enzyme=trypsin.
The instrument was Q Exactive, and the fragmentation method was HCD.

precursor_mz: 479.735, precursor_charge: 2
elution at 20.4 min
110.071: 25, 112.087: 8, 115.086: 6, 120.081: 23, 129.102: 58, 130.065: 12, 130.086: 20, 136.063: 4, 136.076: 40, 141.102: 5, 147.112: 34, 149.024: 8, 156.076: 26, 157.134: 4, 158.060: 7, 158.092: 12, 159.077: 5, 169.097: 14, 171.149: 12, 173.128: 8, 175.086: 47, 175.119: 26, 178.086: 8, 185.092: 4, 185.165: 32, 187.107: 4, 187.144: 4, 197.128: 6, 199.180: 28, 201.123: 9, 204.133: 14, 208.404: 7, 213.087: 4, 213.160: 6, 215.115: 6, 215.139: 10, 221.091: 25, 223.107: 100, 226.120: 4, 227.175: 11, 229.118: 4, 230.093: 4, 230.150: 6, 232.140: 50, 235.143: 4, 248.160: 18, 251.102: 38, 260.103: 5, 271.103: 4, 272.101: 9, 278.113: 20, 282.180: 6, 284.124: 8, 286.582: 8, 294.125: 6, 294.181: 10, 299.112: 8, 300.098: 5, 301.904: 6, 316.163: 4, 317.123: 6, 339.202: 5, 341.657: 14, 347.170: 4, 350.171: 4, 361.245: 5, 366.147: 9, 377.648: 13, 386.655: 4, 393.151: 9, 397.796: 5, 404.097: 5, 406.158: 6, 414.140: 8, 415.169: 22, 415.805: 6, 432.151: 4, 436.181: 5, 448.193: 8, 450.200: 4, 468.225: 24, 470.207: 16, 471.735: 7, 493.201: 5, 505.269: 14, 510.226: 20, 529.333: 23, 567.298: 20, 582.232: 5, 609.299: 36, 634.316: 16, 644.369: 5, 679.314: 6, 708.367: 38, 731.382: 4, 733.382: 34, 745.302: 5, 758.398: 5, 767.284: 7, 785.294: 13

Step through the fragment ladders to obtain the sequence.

The precursor sits at m/z 479.735 with charge 2+, so the neutral mass is 957.455 Da.

The y-ion series, read from the C-terminus, with a start of 19.018 (water plus a proton):
y1 175.119: +156.101 = R
y2 232.140: +57.021 = G
y3 347.170: +115.030 = D
y4 510.226: +163.056 = Y
y5 609.299: +99.073 = V
y6 708.367: +99.068 = V
The last y ion falls 250.10 short of MH+, which corresponds to a gap that may be S + Y (this step gives no order)

The b-ion series, read from the N-terminus, with a start of 1.007 (one proton):
b2 251.102: +250.095 = a gap that may be S + Y (this step gives no order)
b3 350.171: +99.069 = V

What the steps support is (250.095 Da)VVYDGR; they leave the rest open.

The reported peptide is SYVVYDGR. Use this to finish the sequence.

250.095 Da is SY, whose residues add up to 250.095.
The whole peptide comes to 957.456 Da, against 957.455 measured.

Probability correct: 0.99
Fragment matches:
- immonium R-NH3, 112.09
- immonium Y, 136.08
- y1-NH3, 158.09
- y1, 175.12
- y2-NH3, 215.12
- a2, 223.11
- y2, 232.14
- b2, 251.10
- y3, 347.17
- b3, 350.17
- y4-NH3, 493.20
- y4, 510.23
- y5, 609.30
- y6, 708.37